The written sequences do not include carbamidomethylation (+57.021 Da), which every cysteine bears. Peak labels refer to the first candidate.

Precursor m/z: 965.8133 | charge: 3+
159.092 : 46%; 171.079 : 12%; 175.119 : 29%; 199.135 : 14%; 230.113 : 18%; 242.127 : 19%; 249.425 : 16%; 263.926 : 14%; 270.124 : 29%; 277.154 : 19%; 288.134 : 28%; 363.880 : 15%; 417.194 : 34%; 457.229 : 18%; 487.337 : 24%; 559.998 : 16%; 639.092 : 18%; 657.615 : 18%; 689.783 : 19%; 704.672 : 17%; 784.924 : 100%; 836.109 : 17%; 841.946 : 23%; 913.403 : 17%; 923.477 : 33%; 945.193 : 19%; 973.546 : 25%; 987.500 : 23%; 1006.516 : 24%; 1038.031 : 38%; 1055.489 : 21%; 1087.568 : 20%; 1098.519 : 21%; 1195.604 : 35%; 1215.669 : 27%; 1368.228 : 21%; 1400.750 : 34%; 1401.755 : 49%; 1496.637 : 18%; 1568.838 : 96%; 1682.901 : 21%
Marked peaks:
Imm-W: 159.092
y1: 175.119
internal TQ: 230.113
b2-18: 270.124
b2: 288.134
b3-18: 417.194
y4: 487.337
y14(2+): 784.924
y15(2+): 841.946
y16(2+): 923.477
y8: 973.546
y17(2+): 987.500
y18(2+): 1038.031
y19(2+): 1087.568
y21(2+): 1195.604
y10: 1215.669
y12: 1400.750
y12+i: 1401.755
y14: 1568.838
y15: 1682.901
ID: WTFASEVTQYNPAGQEIENKDALKR
Certainty: 0.99
Molecular formula: C128H195N35O42; Calculated mass: 2894.4199 Da; Bond coverage: 13 of 24; Precursor neutral mass: 2894.418 Da; Order not shown by the fragments: W1-T2, F3-A4, S5-E6, P12-A13, G14-Q15, E16-I17, E18-D21, A22-K24

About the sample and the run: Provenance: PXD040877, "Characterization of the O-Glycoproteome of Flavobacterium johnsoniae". Species of origin: Flavobacterium johnsoniae UW101. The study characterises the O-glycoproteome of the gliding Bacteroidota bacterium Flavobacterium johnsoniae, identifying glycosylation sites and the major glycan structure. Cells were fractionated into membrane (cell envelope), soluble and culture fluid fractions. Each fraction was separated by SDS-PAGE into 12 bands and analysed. Sample details: strain: UW101; extract: SDS-PAGE gel bands, trypsin digest. Enzyme used for proteolysis: trypsin. The measurements were made on Orbitrap Fusion Lumos.